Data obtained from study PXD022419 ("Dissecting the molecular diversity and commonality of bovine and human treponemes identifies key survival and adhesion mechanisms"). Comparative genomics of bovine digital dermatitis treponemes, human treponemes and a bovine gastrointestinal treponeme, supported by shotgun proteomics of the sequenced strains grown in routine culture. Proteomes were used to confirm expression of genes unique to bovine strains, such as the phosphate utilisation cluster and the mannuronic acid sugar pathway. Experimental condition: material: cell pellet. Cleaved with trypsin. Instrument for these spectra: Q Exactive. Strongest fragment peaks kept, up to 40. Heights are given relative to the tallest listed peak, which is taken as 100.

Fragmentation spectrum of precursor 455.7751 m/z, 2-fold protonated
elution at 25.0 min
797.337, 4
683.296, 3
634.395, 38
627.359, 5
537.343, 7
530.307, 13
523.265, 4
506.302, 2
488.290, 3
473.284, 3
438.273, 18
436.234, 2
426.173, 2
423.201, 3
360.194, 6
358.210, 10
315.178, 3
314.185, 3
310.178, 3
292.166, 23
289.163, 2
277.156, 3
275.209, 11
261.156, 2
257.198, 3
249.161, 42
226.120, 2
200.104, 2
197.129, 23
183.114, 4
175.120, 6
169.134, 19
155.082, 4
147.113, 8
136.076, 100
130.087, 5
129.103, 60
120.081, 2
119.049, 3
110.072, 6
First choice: YLPVYKK
Est. probability: 0.99
Modified residues: none
Precursor error: +3.6 ppm
Share of listed intensity explained: 79%
Bond coverage: 5 of 6
Protein: phosphoserine phosphatase (FUT82_00625, A0A0B7GUH7)
Observed mass: 909.536 Da
Order taken from the database: Y1-L2
What each peak is: y1-H2O (129.103), y1-NH3 (130.087), Imm-Y (136.076), y1 (147.113), internal PV-CO (169.134), internal PV (197.129), a2 (249.161), y2-H2O (257.198), y2 (275.209), b2 (277.156), internal YK (292.166), internal PVY (360.194), y3 (438.273), internal PVYK (488.290), y4 (537.343), y5 (634.395)
Probably co-isolated: LNC[Carbamidomethyl]SFNR (2+, m/z 455.72): y1 (175.120), y2 (289.163), y3 (436.234), y4 (523.265), y5 (683.296), y6 (797.337)